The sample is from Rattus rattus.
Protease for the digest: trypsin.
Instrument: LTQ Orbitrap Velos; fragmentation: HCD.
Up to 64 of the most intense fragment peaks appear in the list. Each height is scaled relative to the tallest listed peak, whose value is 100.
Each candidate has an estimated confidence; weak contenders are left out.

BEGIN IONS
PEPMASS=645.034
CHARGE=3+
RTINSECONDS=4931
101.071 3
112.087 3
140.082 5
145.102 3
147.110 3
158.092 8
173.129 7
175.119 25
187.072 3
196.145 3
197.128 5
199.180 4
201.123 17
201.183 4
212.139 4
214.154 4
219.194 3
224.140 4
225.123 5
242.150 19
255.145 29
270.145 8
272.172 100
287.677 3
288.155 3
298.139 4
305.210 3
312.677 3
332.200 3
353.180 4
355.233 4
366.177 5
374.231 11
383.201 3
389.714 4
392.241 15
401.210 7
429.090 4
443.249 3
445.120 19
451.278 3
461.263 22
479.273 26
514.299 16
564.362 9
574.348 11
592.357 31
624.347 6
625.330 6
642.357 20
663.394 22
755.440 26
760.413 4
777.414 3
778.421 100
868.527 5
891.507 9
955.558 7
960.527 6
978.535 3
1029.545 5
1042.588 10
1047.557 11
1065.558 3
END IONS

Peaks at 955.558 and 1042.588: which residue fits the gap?
A residue mass of 87.032, that of serine (S), matches the observed gap of 87.030.

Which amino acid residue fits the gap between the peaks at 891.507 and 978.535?
A difference of 87.028 is observed; it matches serine (S), residue mass 87.032.

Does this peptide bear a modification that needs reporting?
Yes, it bears an iTRAQ 8-plex tag on the N-terminus.

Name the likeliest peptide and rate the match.
1) [iTRAQ8plex]-SSLADISSLLQIEPR: 0.99

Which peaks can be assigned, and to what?
101.071 imm(Q), 112.087 imm(R-NH3), 158.092 y1-NH3, 173.129 int. SL-CO, 175.119 y1, 187.072 int. AD, 201.123 int. SL, 214.154 int. LQ-CO, 242.150 int. LQ, 255.145 y2-NH3, 270.145 int. ISS-H2O, 272.172 y2, 288.155 int. ISS, 305.210 tag ion, 312.677 y5-H2O²⁺, 355.233 int. LLQ, 383.201 y3-H2O, 392.241 b1, 401.210 y3, 451.278 a2, 461.263 b2-H2O, 479.273 b2, 514.299 y4, 564.362 a3, 574.348 b3-H2O, 592.357 b3, 624.347 y5-H2O, 625.330 y5-NH3, 642.357 y5, 663.394 b4, 755.440 y6, 760.413 b5-H2O, 778.421 b5, 868.527 y7, 891.507 b6, 955.558 y8, 960.527 b7-H2O, 978.535 b7, 1042.588 y9, 1047.557 b8-H2O, 1065.558 b8

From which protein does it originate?
Mitochondrial import receptor subunit TOM34 (Tomm34, Q3KRD5, Rattus norvegicus), residues 279 to 293.

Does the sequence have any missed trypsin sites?
Missed sites: 0.

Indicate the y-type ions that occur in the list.
y1, y2, y3, y4, y5, y6, y7, y8 and y9.

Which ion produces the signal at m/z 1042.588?
m/z 1042.588 represents y9, namely the last 9 residues (SSLLQIEPR), charge 1+.